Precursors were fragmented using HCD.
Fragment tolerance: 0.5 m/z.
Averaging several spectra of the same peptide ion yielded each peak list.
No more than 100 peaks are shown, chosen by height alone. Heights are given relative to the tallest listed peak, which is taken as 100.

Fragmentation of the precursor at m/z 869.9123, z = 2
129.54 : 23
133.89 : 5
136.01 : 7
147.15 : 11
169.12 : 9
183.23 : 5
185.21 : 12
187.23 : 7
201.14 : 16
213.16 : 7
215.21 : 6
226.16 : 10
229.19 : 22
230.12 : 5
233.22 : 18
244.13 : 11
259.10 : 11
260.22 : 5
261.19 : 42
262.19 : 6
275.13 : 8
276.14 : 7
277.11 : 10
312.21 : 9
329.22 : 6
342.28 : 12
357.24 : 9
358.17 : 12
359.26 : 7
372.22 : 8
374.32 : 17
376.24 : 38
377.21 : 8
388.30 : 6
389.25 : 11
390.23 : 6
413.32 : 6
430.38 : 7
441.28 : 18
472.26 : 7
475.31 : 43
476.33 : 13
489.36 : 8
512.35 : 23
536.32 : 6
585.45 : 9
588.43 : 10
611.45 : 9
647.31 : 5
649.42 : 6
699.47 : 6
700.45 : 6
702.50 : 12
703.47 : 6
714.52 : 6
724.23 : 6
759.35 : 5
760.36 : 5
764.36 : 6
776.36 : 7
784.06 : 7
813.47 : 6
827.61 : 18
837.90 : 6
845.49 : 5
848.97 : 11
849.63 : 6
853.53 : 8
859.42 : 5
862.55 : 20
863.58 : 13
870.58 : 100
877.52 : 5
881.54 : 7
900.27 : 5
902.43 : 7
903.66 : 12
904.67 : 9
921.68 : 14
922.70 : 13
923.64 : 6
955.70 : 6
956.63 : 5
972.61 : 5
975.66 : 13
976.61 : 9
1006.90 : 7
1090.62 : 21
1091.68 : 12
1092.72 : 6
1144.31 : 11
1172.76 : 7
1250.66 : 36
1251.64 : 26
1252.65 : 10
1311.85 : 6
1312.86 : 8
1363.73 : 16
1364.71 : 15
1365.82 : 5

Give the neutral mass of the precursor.
The calculation (m/z − 1.00728) × 2 returns 1737.810 Da.

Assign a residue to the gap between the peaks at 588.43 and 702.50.
The peaks are 114.07 apart, matching asparagine (N) with residue mass 114.04.

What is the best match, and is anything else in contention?
  VEM[+15.9949]LC[+57.0215]DLC[+57.0215]NITLNK: 99%

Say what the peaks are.
ion	m/z
y1	147.15
a2	201.14
b2	229.19
y2	261.19
y3-NH3	357.24
b3-H2O	358.17
y3	374.32
b3	376.24
b3 isotope	377.21
y4	475.31
y4 isotope	476.33
b4	489.36
y5	588.43
b5	649.42
y6	702.50
y6 isotope	703.47
b6	764.36
y7-NH3	845.49
b7-H2O	859.42
y7	862.55
y7 isotope	863.58
b7	877.52
y8	975.66
y8 isotope	976.61
y9	1090.62
y9 isotope	1091.68
y10	1250.66
y10 isotope	1251.64
y11	1363.73
y11 isotope	1364.71

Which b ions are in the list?
b2, b3, b4, b5, b6 and b7.

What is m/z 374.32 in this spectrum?
The ion observed at m/z 374.32 is y3. It represents the last 3 residues (LNK), charge 1+.